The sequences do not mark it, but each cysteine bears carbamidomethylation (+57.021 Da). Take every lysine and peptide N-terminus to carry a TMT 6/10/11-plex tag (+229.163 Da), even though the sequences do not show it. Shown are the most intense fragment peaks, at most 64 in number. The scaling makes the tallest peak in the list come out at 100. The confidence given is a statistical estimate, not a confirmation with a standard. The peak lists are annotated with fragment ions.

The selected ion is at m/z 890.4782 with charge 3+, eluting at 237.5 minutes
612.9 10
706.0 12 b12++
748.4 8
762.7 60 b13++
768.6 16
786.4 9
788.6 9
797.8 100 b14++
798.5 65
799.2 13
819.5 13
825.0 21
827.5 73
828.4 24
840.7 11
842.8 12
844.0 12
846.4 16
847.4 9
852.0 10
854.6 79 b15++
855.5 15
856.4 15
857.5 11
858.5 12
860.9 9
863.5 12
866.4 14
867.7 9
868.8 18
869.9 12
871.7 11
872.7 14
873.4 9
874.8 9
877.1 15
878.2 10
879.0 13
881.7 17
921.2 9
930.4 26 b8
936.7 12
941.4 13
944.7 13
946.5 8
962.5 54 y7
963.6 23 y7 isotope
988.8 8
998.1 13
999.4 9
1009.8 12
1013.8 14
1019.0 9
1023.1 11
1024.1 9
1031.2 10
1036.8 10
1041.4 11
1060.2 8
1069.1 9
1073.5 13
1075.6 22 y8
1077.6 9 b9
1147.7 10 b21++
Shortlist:
  LAASASAEFFADIALAPM[+15.9949]EAAK [60%]
Measured neutral mass: 2668.413 Da

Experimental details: Sample organism: Rattus norvegicus. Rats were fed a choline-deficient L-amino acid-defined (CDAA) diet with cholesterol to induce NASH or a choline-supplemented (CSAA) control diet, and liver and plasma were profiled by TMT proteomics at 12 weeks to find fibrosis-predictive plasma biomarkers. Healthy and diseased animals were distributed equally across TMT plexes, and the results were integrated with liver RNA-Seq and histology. Digestion: trypsin. Instrument: Orbitrap Fusion Lumos, CID. The fragment scans are low resolution (about ±0.5 m/z).